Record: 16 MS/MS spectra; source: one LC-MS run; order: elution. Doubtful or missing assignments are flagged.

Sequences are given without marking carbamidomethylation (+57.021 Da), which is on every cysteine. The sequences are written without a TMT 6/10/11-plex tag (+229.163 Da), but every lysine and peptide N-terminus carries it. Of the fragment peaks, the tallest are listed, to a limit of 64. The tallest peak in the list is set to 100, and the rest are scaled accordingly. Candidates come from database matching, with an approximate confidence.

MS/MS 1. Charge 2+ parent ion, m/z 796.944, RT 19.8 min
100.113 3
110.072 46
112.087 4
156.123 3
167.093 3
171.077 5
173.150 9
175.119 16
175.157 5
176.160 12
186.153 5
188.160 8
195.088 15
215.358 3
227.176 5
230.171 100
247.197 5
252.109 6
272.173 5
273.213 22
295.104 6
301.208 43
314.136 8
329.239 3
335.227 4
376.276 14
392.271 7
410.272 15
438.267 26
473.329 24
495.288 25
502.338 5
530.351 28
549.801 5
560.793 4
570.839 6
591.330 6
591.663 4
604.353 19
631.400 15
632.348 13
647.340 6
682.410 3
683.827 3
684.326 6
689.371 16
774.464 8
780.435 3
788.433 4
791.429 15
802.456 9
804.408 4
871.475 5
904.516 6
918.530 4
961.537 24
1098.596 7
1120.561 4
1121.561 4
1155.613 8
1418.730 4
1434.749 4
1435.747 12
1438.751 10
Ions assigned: y(1) = 376.28; y(2) = 473.33; y(3) = 530.35; y(4) = 631.40; y(5) = 791.43; y(6) = 904.52; y(7) = 961.54; y(8) = 1098.60; y(8)²⁺ = 549.80; y(9) = 1155.61; b(1) = 301.21; b(2) = 438.27; b(3) = 495.29; b(4) = 632.35; b(5) = 689.37; b(6) = 802.46; b(9) = 1120.56; a(1) = 273.21; a(2) = 410.27; a(4) = 604.35; a(6) = 774.46; precursor-NH3²⁺ = 788.43; int(HG-CO) = 167.09; int(HG) = 195.09; int(GHG) = 252.11; immonium H = 110.07; tag ion = 230.17; b(9) iso1 = 1121.56
Assignment: AHGHGICTGPK
Confidence in the match: tentative, 50%
Alternative assignments: AHGHGLCTGPK [tentative, 50%]

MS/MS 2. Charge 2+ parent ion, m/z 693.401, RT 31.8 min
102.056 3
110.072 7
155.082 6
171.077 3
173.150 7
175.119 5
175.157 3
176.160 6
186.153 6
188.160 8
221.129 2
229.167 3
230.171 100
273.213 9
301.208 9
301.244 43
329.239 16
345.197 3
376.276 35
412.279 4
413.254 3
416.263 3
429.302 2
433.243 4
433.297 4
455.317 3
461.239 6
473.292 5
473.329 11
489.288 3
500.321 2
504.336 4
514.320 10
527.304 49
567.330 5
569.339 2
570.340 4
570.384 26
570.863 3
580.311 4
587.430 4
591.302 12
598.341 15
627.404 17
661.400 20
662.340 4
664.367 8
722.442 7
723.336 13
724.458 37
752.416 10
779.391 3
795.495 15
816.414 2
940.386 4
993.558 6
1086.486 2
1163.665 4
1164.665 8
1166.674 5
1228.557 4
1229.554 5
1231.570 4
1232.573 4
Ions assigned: y(1) = 376.28; y(2) = 473.33; y(3) = 570.38; y(4) = 627.40; y(5) = 724.46; y(6) = 795.50; b(1) = 329.24; b(3) = 591.30; b(4) = 662.34; b(6) = 816.41; y(2)-H2O = 455.32; y(8)-CH4SO = 993.56; b(2)-CH4SO = 412.28; b(3)-CH4SO = 527.30; b(4)-CH4SO = 598.34; b(6)-CH4SO = 752.42; a(1) = 301.24; precursor-CH4SO²⁺ = 661.40; tag ion = 230.17
Assignment: VM(ox)DAPGPPK
Confidence in the match: confident, 99%
Alternative assignments: -

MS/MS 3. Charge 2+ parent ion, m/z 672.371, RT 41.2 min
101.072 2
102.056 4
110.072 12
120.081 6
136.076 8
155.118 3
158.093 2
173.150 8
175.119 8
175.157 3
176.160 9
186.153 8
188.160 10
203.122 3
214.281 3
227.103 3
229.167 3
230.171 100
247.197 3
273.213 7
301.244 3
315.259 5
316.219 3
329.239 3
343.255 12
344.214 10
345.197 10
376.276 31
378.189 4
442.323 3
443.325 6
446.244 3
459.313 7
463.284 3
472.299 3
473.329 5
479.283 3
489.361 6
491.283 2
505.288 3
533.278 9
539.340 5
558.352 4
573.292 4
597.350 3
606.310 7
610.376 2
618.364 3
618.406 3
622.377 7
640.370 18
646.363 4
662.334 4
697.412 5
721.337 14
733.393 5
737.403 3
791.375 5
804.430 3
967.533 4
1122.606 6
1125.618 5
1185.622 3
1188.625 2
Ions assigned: y(1) = 376.28; y(2) = 489.36; y(3) = 618.41; y(6) = 967.53; b(4)-CH4SO = 662.33; b(5)-CH4SO = 791.38; precursor-CH4SO²⁺ = 640.37; immonium E = 102.06; immonium Y = 136.08; tag ion = 230.17
Assignment: M(ox)GYEELK
Confidence in the match: fairly confident, 90%
Alternative assignments: -

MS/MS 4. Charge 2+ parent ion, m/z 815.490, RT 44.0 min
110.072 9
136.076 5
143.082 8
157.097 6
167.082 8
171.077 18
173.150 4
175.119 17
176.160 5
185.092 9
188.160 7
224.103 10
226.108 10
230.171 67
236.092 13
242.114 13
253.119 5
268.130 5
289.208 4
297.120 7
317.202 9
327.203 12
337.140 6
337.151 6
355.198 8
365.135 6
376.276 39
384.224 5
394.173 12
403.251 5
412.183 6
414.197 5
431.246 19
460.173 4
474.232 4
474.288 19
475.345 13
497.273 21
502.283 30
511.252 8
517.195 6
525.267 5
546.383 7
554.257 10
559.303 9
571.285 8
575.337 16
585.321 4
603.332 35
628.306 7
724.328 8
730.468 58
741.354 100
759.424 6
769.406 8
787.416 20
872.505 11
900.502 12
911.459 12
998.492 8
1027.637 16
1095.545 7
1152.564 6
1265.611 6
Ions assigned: y(1) = 376.28; y(2) = 475.35; y(3) = 546.38; y(5) = 730.47; y(8) = 1027.64; b(1) = 317.20; b(2) = 431.25; b(3) = 502.28; b(4) = 603.33; b(6) = 787.42; b(7) = 900.50; b(4)-H2O = 585.32; b(6)-H2O = 769.41; a(1) = 289.21; a(2) = 403.25; a(3) = 474.29; a(4) = 575.34; a(6) = 759.42; a(7) = 872.51; int(PSAV) = 355.20; tag ion = 230.17
Assignment: SNATPSIPSAVK
Confidence in the match: confident, 99%
Alternative assignments: -

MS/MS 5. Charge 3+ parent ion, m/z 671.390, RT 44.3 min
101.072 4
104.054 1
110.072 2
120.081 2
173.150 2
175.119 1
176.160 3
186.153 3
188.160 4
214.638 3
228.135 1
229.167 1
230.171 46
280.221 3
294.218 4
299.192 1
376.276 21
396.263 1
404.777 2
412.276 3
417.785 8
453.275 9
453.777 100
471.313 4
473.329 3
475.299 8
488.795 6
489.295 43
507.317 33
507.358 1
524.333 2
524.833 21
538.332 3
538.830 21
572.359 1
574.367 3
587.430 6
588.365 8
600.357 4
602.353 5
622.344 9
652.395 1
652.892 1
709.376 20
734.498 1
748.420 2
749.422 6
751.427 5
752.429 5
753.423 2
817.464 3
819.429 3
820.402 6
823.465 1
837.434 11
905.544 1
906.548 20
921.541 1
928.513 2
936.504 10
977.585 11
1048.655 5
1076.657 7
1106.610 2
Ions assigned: y(1) = 376.28; y(2) = 507.32; y(3) = 622.34; y(4) = 709.38; y(5) = 837.43; y(6) = 936.50; y(8) = 1106.61; b(1) = 587.43; b(1)²⁺ = 294.22; b(2) = 734.50; b(3)²⁺ = 396.26; b(4) = 906.55; b(4)²⁺ = 453.78; b(5) = 977.59; b(5)²⁺ = 489.30; b(6) = 1076.66; b(6)²⁺ = 538.83; b(7)²⁺ = 588.37; b(8)²⁺ = 652.40; b(10)²⁺ = 753.42; y(5)-H2O = 819.43; y(5)-NH3 = 820.40; a(6) = 1048.66; int(VQ) = 228.14; immonium Q = 101.07; immonium M = 104.05; immonium F = 120.08; tag ion = 230.17; b(8)²⁺ iso1 = 652.89
Assignment: KFGDAVVQSDMK
Confidence in the match: confident, 99%
Alternative assignments: -

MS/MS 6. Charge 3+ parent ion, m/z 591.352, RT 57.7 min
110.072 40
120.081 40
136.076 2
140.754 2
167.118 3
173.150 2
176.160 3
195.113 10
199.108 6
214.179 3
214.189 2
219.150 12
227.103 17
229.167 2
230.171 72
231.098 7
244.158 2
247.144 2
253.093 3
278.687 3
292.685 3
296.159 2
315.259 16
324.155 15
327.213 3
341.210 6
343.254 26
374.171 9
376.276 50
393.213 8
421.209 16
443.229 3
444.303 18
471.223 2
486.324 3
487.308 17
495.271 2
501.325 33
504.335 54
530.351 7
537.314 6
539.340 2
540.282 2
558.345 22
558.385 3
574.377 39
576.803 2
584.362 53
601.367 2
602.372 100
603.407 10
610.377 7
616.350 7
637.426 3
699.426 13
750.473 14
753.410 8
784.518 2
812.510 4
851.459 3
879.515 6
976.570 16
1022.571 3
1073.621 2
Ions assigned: y(1) = 376.28; y(2) = 504.34; y(3) = 603.41; y(4) = 750.47; y(5) = 879.52; y(6) = 976.57; y(7) = 1073.62; y(7)²⁺ = 537.31; b(1) = 343.25; b(2) = 444.30; b(3) = 501.33; b(4) = 602.37; b(5) = 699.43; b(8) = 1022.57; y(2)-H2O = 486.32; y(2)-NH3 = 487.31; y(2)-NH3²⁺ = 244.16; b(4)-H2O = 584.36; a(1) = 315.26; a(4) = 574.38; int(PP-CO) = 167.12; int(PP) = 195.11; int(TP) = 199.11; int(FV-CO) = 219.15; int(PE) = 227.10; int(FV) = 247.14; int(TPP) = 296.16; int(PPE) = 324.16; int(PEF) = 374.17; int(TPPP) = 393.21; int(PPPE) = 421.21; int(PPEF) = 471.22; immonium F = 120.08; tag ion = 230.17
Assignment: ITGTPPPEFVQK
Confidence in the match: confident, 99%
Alternative assignments: -

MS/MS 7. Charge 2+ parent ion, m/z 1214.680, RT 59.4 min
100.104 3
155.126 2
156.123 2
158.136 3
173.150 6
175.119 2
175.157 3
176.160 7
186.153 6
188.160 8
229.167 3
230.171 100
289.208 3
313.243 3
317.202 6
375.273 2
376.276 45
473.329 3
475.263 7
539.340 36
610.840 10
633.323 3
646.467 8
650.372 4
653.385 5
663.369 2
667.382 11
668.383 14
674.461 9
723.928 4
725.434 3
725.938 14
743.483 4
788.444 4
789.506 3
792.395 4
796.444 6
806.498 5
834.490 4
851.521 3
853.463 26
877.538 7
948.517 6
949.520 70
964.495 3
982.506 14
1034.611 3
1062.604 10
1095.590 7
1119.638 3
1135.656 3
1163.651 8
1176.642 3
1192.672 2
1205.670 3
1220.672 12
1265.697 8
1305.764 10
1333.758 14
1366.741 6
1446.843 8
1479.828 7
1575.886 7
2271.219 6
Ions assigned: y(1) = 376.28; y(2) = 539.34; y(3) = 668.38; y(4) = 796.44; y(5) = 853.46; y(6) = 982.51; y(7) = 1095.59; y(9) = 1265.70; y(10) = 1366.74; y(11) = 1479.83; b(1) = 317.20; b(2) = 674.46; b(3) = 834.49; b(4) = 949.52; b(5) = 1062.60; b(6) = 1163.65; b(7) = 1220.67; b(7)²⁺ = 610.84; b(8) = 1333.76; b(8)²⁺ = 667.38; b(9) = 1446.84; b(9)²⁺ = 723.93; b(10) = 1575.89; b(10)²⁺ = 788.44; y(3)-H2O = 650.37; y(6)-H2O = 964.50; a(1) = 289.21; a(2) = 646.47; a(3) = 806.50; a(5) = 1034.61; a(6) = 1135.66; a(7) = 1192.67; a(8) = 1305.76; precursor-H2O²⁺ = 1205.67; int(KCD) = 633.32; tag ion = 230.17
Assignment: SKCDITGLIEGQEYK
Confidence in the match: confident, 99%
Alternative assignments: -

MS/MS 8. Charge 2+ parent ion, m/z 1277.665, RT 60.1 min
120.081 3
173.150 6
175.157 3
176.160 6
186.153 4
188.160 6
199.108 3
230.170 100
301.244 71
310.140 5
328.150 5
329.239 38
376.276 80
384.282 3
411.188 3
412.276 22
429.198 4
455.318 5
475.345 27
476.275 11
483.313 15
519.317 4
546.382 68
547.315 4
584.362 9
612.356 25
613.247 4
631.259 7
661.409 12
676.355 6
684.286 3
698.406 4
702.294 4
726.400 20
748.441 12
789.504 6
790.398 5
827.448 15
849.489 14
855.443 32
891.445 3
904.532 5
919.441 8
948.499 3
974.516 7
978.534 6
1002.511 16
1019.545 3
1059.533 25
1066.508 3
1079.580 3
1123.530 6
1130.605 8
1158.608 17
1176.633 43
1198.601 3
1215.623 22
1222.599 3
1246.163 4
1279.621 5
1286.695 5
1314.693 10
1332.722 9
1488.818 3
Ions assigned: y(1) = 376.28; y(2) = 475.35; y(3) = 546.38; y(4) = 661.41; y(5) = 748.44; y(6) = 849.49; y(7) = 978.53; y(8) = 1079.58; y(9) = 1176.63; y(11) = 1332.72; y(13) = 1488.82; b(1) = 329.24; b(2) = 476.28; b(3) = 547.32; b(4) = 676.36; b(5) = 790.40; b(6) = 919.44; b(7) = 1066.51; b(8) = 1123.53; b(9) = 1222.60; b(10) = 1279.62; b(2)-CH4SO = 412.28; b(3)-CH4SO = 483.31; b(4)-CH4SO = 612.36; b(5)-CH4SO = 726.40; b(6)-CH4SO = 855.44; b(7)-CH4SO = 1002.51; b(8)-CH4SO = 1059.53; b(9)-CH4SO = 1158.61; b(10)-CH4SO = 1215.62; b(11)-CH4SO = 1314.69; a(1) = 301.24; a(3) = 519.32; a(6) = 891.45; int(PT) = 199.11; int(PTE-H2O) = 310.14; int(PTE) = 328.15; int(PTET) = 429.20; int(PTETSD) = 631.26; immonium F = 120.08; tag ion = 230.17
Assignment: VM(ox)AENEFGVGVPTETSDAVK
Confidence in the match: confident, 99%
Alternative assignments: -

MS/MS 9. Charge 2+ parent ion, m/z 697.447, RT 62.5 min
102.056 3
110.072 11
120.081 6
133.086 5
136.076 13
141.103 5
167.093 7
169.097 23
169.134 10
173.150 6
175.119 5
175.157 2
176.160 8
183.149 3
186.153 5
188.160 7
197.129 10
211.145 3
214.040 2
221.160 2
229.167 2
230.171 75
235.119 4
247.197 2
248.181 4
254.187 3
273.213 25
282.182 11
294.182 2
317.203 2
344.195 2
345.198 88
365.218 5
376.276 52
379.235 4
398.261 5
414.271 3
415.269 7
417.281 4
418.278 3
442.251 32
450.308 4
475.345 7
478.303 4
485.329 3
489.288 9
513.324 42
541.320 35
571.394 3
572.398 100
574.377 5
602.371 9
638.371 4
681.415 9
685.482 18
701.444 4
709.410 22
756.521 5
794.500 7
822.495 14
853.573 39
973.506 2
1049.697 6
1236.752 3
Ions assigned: y(1) = 376.28; y(2) = 475.35; y(3) = 572.40; y(4) = 685.48; y(5) = 756.52; y(6) = 853.57; y(8) = 1049.70; b(1) = 345.20; b(2) = 442.25; b(3) = 541.32; b(4) = 638.37; b(5) = 709.41; b(6) = 822.50; a(1) = 317.20; a(3) = 513.32; a(5) = 681.42; a(6) = 794.50; int(PA-CO) = 141.10; int(PA) = 169.10; int(PV-CO) = 169.13; int(LP-CO) = 183.15; int(PV) = 197.13; int(LP) = 211.15; int(PAL) = 282.18; int(PVP) = 294.18; int(PVPA) = 365.22; int(PALP) = 379.24; int(PVPAL) = 478.30; tag ion = 230.17
Assignment: DPVPALPVK
Confidence in the match: confident, 99%
Alternative assignments: -

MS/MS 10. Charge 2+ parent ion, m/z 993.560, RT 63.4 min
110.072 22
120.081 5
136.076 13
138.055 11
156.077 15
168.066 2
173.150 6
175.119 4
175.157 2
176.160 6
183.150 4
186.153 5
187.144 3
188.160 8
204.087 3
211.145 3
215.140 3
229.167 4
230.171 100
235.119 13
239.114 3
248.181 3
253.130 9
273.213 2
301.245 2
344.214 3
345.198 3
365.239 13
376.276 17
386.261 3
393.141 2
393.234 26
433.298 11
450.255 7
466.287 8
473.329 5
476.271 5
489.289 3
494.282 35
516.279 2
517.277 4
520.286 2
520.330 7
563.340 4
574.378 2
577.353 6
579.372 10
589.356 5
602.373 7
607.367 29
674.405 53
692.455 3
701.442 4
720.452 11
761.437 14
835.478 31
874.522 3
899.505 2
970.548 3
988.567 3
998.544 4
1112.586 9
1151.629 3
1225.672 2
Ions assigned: y(1) = 376.28; y(2) = 433.30; y(3) = 520.33; y(4) = 577.35; y(5) = 674.41; y(6) = 761.44; y(7) = 874.52; y(8) = 988.57; y(9) = 1151.63; b(1) = 393.23; b(2) = 494.28; b(3) = 607.37; b(4) = 720.45; b(5) = 835.48; b(6) = 998.54; b(7) = 1112.59; b(8) = 1225.67; y(8)-H2O = 970.55; b(2)-H2O = 476.27; b(3)-H2O = 589.36; a(1) = 365.24; a(2) = 466.29; a(3) = 579.37; a(4) = 692.46; int(TL-CO) = 187.14; int(TL) = 215.14; int(DYN) = 393.14; immonium Y = 136.08; tag ion = 230.17
Assignment: YTLIDYNLSPGSGK
Confidence in the match: confident, 99%
Alternative assignments: -

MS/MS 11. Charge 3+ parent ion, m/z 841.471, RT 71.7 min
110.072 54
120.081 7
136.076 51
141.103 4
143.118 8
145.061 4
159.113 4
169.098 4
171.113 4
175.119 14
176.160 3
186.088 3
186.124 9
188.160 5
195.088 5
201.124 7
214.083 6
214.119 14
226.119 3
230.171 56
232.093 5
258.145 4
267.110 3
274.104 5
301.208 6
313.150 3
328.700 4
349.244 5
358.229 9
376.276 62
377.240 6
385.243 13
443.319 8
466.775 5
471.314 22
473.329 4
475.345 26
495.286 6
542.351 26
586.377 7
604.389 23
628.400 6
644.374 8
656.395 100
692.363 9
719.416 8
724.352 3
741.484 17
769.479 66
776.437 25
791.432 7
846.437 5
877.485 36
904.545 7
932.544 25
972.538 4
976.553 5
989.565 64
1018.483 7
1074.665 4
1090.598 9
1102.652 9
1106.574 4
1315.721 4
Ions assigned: y(1) = 376.28; y(2) = 475.35; y(3) = 604.39; y(4) = 719.42; y(5) = 776.44; y(6) = 877.49; y(7) = 976.55; y(8) = 1090.60; b(1) = 301.21; b(2) = 358.23; b(3) = 471.31; b(4) = 542.35; b(5) = 656.40; b(6) = 769.48; b(7) = 932.54; b(8) = 989.57; b(9) = 1102.65; y(3)-H2O = 586.38; b(8)-NH3 = 972.54; b(12)-H2O = 1315.72; a(3) = 443.32; a(5) = 628.40; a(6) = 741.48; a(7) = 904.55; int(GL-CO) = 143.12; int(SG) = 145.06; int(GL) = 171.11; int(AN) = 186.09; int(VN-CO) = 186.12; int(IS) = 201.12; int(SGS-H2O) = 214.08; int(VN) = 214.12; int(SGS) = 232.09; int(GIS) = 258.15; int(TGD) = 274.10; immonium Y = 136.08; tag ion = 230.17
Assignment: AGLANLYGISGSVNVTGDEVK
Confidence in the match: confident, 99%
Alternative assignments: -

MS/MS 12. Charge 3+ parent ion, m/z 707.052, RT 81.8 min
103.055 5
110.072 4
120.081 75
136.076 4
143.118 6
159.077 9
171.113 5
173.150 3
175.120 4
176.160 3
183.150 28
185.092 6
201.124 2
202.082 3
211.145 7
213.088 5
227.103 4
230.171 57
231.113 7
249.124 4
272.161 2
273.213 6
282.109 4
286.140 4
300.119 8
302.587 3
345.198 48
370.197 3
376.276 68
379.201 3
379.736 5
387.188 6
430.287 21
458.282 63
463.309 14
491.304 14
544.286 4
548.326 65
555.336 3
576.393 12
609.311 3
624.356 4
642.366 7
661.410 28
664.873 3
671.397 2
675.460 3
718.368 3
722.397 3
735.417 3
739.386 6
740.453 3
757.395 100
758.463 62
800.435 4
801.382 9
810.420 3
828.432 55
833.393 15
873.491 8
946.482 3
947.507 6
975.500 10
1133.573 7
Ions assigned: y(1) = 376.28; y(2) = 491.30; y(3) = 548.33; y(4) = 661.41; y(5) = 758.46; y(5)²⁺ = 379.74; y(6) = 873.49; y(12)²⁺ = 739.39; b(1) = 345.20; b(2) = 458.28; b(3) = 555.34; b(4) = 642.37; b(5) = 757.40; b(6) = 828.43; b(7) = 975.50; b(9) = 1133.57; y(5)-H2O = 740.45; b(4)-H2O = 624.36; b(6)-H2O = 810.42; a(2) = 430.29; a(6) = 800.44; a(7) = 947.51; int(GL-CO) = 143.12; int(TG) = 159.08; int(GL) = 171.11; int(IP-CO) = 183.15; int(PS) = 185.09; int(IP) = 211.15; int(DP) = 213.09; int(FT-H2O) = 231.11; int(FT) = 249.12; int(TGL) = 272.16; int(PSD-H2O) = 282.11; int(GLD) = 286.14; int(PSD) = 300.12; int(TGLD) = 387.19; immonium F = 120.08; tag ion = 230.17
Assignment: DIPSDAFTGLDPLGDK
Confidence in the match: confident, 99%
Alternative assignments: -

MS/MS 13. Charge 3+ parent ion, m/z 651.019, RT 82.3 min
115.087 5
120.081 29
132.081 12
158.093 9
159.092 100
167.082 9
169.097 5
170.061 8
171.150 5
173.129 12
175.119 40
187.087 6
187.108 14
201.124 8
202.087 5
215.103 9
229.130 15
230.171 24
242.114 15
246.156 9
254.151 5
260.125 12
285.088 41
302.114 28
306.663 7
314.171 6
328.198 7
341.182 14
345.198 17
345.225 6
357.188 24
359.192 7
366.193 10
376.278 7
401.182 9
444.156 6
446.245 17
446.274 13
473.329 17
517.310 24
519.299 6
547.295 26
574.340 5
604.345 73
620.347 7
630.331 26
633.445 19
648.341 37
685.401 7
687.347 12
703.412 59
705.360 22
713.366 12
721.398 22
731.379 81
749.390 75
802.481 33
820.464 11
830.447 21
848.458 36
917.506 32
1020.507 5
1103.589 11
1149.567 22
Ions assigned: y(1) = 175.12; y(2) = 246.16; y(3) = 345.23; y(4) = 446.27; y(5) = 517.31; y(6) = 604.35; y(7) = 703.41; y(8) = 802.48; y(9) = 917.51; y(10) = 1103.59; b(1) = 345.20; b(2) = 446.25; b(3) = 547.30; b(4) = 648.34; b(5) = 749.39; b(6) = 848.46; b(8) = 1149.57; y(1)-NH3 = 158.09; y(2)-NH3 = 229.13; y(3)-NH3 = 328.20; y(7)-H2O = 685.40; b(4)-H2O = 630.33; b(5)-H2O = 731.38; b(6)-H2O = 830.45; a(3) = 519.30; a(4) = 620.35; a(5) = 721.40; a(6) = 820.46; int(VS-H2O) = 169.10; int(TV-CO) = 173.13; int(VS) = 187.11; int(TV) = 201.12; int(DV) = 215.10; int(SAT-H2O) = 242.11; int(SAT) = 260.13; int(WD) = 302.11; int(DVV) = 314.17; int(VSAT) = 359.19; int(VWD) = 401.18; immonium W = 159.09; tag ion = 230.17
Assignment: DTTTTVWDVVSATVAR
Confidence in the match: confident, 99%
Alternative assignments: -

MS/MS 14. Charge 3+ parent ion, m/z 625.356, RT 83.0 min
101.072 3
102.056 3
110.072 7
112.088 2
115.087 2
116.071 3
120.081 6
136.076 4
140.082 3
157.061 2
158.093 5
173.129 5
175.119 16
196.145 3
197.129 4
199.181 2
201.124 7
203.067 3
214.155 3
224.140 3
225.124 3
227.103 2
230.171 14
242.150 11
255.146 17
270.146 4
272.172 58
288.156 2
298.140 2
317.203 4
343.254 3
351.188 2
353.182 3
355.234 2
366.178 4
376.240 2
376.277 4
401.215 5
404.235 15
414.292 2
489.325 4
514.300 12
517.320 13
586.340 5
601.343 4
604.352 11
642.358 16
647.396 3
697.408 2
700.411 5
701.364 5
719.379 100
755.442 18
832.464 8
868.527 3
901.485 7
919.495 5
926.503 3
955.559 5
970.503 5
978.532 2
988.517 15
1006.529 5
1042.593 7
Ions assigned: y(1) = 175.12; y(2) = 272.17; y(3) = 401.22; y(4) = 514.30; y(5) = 642.36; y(6) = 755.44; y(7) = 868.53; y(8) = 955.56; y(9) = 1042.59; b(1) = 317.20; b(2) = 404.24; b(3) = 517.32; b(4) = 604.35; b(5) = 719.38; b(6) = 832.46; b(7) = 919.50; b(8) = 1006.53; y(1)-NH3 = 158.09; y(2)-NH3 = 255.15; b(4)-H2O = 586.34; b(5)-H2O = 701.36; b(7)-H2O = 901.49; b(8)-H2O = 988.52; a(2) = 376.24; a(3) = 489.33; a(8) = 978.53; int(SL-CO) = 173.13; int(SL) = 201.12; int(SD) = 203.07; int(LQ-CO) = 214.16; int(EP) = 227.10; int(LQ) = 242.15; int(SLS-H2O) = 270.15; int(SLS) = 288.16; int(LLQ) = 355.23; immonium Q = 101.07; immonium E = 102.06; immonium R-NH3 = 112.09; tag ion = 230.17
Assignment: SSLSDISSLLQIEPR
Confidence in the match: confident, 99%
Alternative assignments: -

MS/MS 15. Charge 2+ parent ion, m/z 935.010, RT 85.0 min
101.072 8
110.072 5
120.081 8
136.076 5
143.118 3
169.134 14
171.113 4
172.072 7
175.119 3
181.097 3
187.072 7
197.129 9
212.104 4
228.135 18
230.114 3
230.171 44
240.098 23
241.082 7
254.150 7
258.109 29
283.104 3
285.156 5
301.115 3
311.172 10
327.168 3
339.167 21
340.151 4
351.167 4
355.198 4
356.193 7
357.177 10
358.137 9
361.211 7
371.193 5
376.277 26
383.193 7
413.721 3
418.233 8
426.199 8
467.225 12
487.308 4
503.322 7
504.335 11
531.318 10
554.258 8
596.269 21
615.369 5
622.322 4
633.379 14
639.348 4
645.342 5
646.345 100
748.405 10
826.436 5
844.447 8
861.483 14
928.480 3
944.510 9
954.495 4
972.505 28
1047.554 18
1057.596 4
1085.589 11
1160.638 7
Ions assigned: b(1) = 361.21; b(2) = 418.23; b(3) = 531.32; b(4) = 646.35; b(6) = 844.45; b(7) = 972.51; b(8) = 1085.59; b(6)-H2O = 826.44; b(7)-H2O = 954.50; a(3) = 503.32; a(7) = 944.51; a(8) = 1057.60; int(PVG) = 254.15; int(GEN-H2O) = 283.10; int(NGI) = 285.16; int(GEN) = 301.12; int(PTQ) = 327.17; int(GENG) = 358.14; int(GLDP) = 383.19; int(PVGENG) = 554.26; immonium Q = 101.07; tag ion = 230.17
Assignment: MGLDPTQLPVGENGIV
Confidence in the match: fairly confident, 90%
Alternative assignments: -

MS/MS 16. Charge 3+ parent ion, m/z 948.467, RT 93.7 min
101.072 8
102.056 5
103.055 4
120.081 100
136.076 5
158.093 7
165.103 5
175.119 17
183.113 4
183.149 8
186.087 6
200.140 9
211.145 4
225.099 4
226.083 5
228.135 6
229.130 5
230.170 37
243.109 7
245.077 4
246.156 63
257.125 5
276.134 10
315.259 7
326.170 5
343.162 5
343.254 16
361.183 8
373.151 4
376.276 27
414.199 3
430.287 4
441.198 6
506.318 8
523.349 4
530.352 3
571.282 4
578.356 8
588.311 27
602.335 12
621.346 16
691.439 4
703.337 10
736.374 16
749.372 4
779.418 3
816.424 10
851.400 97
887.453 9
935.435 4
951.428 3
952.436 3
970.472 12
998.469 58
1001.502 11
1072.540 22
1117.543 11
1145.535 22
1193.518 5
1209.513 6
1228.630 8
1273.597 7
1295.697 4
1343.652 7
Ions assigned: y(1) = 175.12; y(2) = 246.16; y(3) = 361.18; y(5) = 588.31; y(6) = 703.34; y(7) = 816.42; y(8) = 887.45; y(9) = 1001.50; y(10) = 1072.54; y(12) = 1228.63; y(13) = 1343.65; b(1) = 343.25; b(2) = 506.32; b(3) = 621.35; b(4) = 736.37; b(5) = 851.40; b(6) = 998.47; b(7) = 1145.54; b(8) = 1273.60; y(1)-NH3 = 158.09; y(2)-NH3 = 229.13; y(5)-NH3 = 571.28; a(1) = 315.26; a(6) = 970.47; a(7) = 1117.54; int(AN) = 186.09; int(NL-CO) = 200.14; int(NL) = 228.14; int(QN) = 243.11; int(ANA) = 257.13; int(FQ) = 276.13; int(NLD) = 343.16; int(NALD) = 414.20; immonium Q = 101.07; immonium F = 120.08; immonium Y = 136.08; tag ion = 230.17
Assignment: IYDDDFFQNLDGVANALDNIDAR
Confidence in the match: confident, 99%
Alternative assignments: -
Another precursor seems to contribute: SLGDM(ox)SDEELLLPIDDYLAMK [z=3] - y(1) = 376.28; b(2) = 430.29; y(3) = 578.36; b(4) = 602.34; y(4) = 691.44; b(5) = 749.37; b(7) = 951.43; b(9) = 1209.51

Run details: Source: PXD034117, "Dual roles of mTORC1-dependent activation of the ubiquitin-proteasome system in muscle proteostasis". Organism of origin: Mus musculus. Conditions of this sample: material: skeletal muscle. The protease used was trypsin. What were the spectra measured on? Q Exactive HF.